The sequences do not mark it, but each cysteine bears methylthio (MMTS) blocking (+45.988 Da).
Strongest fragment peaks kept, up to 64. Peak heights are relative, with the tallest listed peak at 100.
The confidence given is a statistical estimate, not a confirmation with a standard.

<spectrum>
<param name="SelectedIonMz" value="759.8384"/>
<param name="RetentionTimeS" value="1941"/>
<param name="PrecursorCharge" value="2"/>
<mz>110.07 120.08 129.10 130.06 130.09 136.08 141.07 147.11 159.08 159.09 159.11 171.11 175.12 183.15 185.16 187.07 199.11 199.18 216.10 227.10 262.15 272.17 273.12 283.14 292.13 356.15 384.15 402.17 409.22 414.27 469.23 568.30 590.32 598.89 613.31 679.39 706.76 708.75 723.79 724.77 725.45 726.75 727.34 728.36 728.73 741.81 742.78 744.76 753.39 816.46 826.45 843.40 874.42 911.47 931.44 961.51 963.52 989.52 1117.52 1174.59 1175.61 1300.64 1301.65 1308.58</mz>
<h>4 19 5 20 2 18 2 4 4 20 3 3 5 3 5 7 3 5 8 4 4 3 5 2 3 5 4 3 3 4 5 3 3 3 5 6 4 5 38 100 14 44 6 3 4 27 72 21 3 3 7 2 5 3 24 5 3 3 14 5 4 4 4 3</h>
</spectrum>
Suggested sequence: ADSQWGFNGFFSR (confidence 0.99)
PTMs: none
Formula: C70H91N19O20
Calculated mass: 1517.6688 Da
Mass error: -4.3 ppm
Explained intensity: 19%
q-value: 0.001
Measured neutral mass: 1517.662 Da
Identified fragments: 175.12 y1, 262.15 y2, 409.22 y3, 613.31 y5, 727.34 y6, 874.42 y7, 931.44 y8, 1117.52 y9, 187.07 b2, 402.17 b4, 384.15 b4-H2O, 159.08 a2, 120.08 F immonium, 159.09 W immonium

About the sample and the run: Enzymatic digestion was performed using trypsin. Acquisition details: instrument Orbitrap Exploris 480, fragmentation HCD.